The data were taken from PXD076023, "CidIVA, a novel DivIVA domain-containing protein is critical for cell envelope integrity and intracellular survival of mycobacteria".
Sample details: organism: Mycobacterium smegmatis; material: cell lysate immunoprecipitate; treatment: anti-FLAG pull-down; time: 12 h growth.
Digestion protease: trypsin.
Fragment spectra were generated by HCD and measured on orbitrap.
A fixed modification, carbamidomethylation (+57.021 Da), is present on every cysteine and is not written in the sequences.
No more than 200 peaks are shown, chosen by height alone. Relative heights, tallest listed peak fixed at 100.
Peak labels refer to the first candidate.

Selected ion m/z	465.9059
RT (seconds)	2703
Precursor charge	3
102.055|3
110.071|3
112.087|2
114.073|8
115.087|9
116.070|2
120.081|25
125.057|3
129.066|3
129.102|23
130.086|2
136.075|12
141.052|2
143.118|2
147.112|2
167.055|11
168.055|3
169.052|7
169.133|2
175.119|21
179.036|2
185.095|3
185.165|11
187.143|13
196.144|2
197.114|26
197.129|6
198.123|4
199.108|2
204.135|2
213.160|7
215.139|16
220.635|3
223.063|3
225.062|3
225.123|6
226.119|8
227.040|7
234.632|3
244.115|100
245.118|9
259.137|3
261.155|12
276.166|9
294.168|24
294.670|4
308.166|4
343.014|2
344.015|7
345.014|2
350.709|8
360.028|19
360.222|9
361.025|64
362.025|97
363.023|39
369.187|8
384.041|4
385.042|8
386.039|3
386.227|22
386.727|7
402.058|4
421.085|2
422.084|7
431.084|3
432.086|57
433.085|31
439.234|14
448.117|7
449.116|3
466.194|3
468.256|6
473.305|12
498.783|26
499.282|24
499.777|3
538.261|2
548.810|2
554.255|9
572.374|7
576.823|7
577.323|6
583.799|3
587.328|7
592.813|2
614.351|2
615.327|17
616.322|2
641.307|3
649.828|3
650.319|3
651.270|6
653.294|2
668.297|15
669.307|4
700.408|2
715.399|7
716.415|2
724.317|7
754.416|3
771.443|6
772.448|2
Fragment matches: imm. F (120.081) | y1 (175.119) | b5 (615.327) | y5 (668.297) | y3 (439.234) | imm. Y (136.075) | y4 (554.255) | y2 (276.166) | b4-NH3²⁺ (226.119) | b3 (369.187) | a5 (587.328) | y5-NH3 (651.270) | b4 (468.256) | b5²⁺ (308.166) | y5 isotope (669.307) | y10²⁺ (649.828) | y9-NH3²⁺ (583.799) | b4²⁺ (234.632) | y10-NH3²⁺ (641.307) | b3²⁺ (185.095) | y2-NH3 (259.137) | imm. R-NH3 (112.087)
Assignment: PDRVFLNDYTR (0.99)
Modifications: none
Formula: C62H94N18O19
Error: +1.2 ppm
Intensity explained: 17%
Bond coverage: 9 of 10
Termini: one end was not made by the enzyme